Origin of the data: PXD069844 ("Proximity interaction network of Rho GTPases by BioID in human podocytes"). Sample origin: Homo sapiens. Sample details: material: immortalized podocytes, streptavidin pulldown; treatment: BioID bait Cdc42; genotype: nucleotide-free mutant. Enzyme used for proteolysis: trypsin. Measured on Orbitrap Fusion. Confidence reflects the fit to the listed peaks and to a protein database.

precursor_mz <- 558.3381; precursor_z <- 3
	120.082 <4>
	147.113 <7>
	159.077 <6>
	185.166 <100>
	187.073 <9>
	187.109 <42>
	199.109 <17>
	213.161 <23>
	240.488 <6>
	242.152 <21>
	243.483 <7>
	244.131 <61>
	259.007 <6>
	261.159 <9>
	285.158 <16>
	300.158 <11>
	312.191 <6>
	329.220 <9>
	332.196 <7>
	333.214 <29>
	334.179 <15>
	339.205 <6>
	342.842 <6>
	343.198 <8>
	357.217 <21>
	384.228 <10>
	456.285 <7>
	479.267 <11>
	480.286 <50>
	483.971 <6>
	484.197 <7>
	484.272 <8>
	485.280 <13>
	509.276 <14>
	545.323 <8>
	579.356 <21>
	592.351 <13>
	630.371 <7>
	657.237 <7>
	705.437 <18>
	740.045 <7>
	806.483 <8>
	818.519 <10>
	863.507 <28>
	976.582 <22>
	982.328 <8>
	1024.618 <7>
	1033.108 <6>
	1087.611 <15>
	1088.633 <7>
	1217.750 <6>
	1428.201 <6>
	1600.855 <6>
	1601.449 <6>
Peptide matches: {"VISGVLQLGNIVFK[Carboxymethyl]K": "65%", "VISGVLQLGNIVFKK[Carboxymethyl]": "5%", "something unlisted": "30%"}
Same sequence; the site is what is uncertain.
Precursor neutral mass: 1671.992 Da
Ions assigned, taking the likeliest candidate: 185.166 = a2, 244.131 = internal SGV, 480.286 = y3, 333.214 = y2, 863.507 = y7, 213.161 = b2, 976.582 = y8, 579.356 = y4, 357.217 = b4, 242.152 = internal LQ, 285.158 = internal LGN, 334.179 = internal FK[Carboxymethyl], 1087.611 = y9-NH3, 384.228 = internal GNIV, 329.220 = a4, 806.483 = y6, 147.113 = y1, 456.285 = b5, 1217.750 = y10, 339.205 = b4-H2O, 120.082 = immonium F